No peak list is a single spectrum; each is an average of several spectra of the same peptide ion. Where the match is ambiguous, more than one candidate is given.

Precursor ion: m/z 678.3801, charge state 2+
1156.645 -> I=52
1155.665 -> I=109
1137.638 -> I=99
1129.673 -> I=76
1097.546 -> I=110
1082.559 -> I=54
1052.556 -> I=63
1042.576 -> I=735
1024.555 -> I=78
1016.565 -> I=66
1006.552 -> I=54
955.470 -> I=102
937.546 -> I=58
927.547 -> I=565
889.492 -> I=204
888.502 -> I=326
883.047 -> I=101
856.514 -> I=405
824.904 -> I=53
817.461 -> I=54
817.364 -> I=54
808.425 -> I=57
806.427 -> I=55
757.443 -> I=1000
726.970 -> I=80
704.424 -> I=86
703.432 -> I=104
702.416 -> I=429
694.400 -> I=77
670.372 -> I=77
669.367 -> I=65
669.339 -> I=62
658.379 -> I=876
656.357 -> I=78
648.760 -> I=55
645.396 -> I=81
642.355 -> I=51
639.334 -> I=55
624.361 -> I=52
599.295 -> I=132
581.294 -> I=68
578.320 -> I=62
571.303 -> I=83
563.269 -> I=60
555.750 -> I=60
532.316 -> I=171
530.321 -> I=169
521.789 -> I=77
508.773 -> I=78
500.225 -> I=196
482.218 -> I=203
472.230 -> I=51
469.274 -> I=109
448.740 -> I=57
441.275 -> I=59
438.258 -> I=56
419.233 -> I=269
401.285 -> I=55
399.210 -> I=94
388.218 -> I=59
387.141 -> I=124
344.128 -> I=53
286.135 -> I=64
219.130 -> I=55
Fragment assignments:
401.285: y3
530.321: y4
658.379: y5
757.443: y6
856.514: y7
927.547: y8
1042.576: y9
521.789: y9^2
1155.665: y10
500.225: b5
599.295: b6
955.470: b9
1024.555: y9-18
1137.638: y10-18
482.218: b5-18
472.230: a5
571.303: a6
669.367: p-18^2
286.135: int DAV
Ranked matches:
  EALDAVVQELLR (0.99)
Modified residues: none | Elemental formula: C59H102N16O20 | Explained intensity: 55% | Cleavages seen: 8 of 11

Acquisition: Organism(s): Zea mays. Ion dissociation was performed by CID.